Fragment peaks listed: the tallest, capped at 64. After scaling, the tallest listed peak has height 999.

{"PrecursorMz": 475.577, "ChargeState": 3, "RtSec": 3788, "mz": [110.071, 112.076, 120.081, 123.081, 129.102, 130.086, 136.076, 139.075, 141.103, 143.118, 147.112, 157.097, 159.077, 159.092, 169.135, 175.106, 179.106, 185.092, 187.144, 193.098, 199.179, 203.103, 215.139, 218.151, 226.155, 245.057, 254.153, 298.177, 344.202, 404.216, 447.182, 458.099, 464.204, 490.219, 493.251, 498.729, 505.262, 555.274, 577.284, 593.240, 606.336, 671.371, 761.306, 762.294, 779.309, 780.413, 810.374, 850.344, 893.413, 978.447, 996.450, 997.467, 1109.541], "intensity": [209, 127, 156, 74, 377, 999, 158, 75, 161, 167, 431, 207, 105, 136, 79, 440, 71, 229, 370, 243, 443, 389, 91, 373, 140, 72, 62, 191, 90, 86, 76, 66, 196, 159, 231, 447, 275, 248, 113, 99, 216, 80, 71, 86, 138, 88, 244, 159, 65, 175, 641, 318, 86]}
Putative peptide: TTIIWD(-18.01)AHTGEAK [0.85]
Formula: C64H97N17O20 | Monoisotopic mass: 1423.7096 Da | Observed mass: 1423.709 Da | Order not shown by the fragments: D6-H8, G10-E11
What each peak is: 130.086 y1-17, 996.450 y9, 498.729 y9(2+), 175.106 a2, 147.112 y1, 203.103 b2, 129.102 y1-18, 218.151 y2, 187.144 int TI-28, 505.262 y5, 555.274 y10(2+), 810.374 y8, 185.092 b2-18, 110.071 Imm-H, 298.177 b3-18, 978.447 y9-18, 490.219 y9-17(2+), 159.092 Imm-W, 159.077 int TG, 215.139 int TI, 404.216 y4, 1109.541 y10

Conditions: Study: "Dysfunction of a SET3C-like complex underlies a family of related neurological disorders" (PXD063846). The analysed material came from Mus musculus. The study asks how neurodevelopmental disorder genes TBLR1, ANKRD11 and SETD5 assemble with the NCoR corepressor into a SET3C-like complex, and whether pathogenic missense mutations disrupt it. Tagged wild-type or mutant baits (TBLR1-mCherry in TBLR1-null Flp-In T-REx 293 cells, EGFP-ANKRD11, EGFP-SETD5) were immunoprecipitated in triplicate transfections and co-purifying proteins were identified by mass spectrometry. Conditions of this sample: strain: Flp-In T-REx 293; material: cells; genotype: TBLR1 knockout; treatment: bait: wild-type TBLR1-mCherry. Proteolysis was carried out with trypsin. Fragmentation | HCD.